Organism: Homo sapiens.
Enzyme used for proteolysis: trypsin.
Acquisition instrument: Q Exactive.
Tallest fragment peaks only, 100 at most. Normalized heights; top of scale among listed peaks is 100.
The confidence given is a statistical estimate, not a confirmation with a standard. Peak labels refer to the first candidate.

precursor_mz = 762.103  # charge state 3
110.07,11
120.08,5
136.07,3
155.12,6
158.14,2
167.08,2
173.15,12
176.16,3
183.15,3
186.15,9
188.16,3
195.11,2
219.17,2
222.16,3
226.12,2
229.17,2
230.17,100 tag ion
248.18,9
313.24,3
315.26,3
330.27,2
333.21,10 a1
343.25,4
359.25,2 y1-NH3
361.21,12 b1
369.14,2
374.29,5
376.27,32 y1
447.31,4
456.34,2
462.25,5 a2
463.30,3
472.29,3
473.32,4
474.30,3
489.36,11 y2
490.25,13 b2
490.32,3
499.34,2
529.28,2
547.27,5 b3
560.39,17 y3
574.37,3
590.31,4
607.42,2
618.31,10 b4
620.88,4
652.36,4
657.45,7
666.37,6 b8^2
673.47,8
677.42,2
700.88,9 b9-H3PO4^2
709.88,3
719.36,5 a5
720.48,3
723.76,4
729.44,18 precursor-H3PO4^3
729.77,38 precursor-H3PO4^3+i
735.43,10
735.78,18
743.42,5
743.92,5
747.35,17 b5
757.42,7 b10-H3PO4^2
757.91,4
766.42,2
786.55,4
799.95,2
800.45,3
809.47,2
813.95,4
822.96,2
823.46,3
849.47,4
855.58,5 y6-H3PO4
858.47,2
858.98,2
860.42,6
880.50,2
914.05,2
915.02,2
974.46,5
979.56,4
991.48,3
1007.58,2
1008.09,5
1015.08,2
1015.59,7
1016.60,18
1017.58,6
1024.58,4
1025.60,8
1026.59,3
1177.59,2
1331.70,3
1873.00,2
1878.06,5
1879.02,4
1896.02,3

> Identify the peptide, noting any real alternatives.
[+229.1629]-MEGAEINK[+229.1629]S[+79.9663]LLALK[+229.1629] (near certain, 99%)

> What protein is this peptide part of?
Kinesin-like protein KIF2C (KIF2C, Q99661), residues 511 to 524.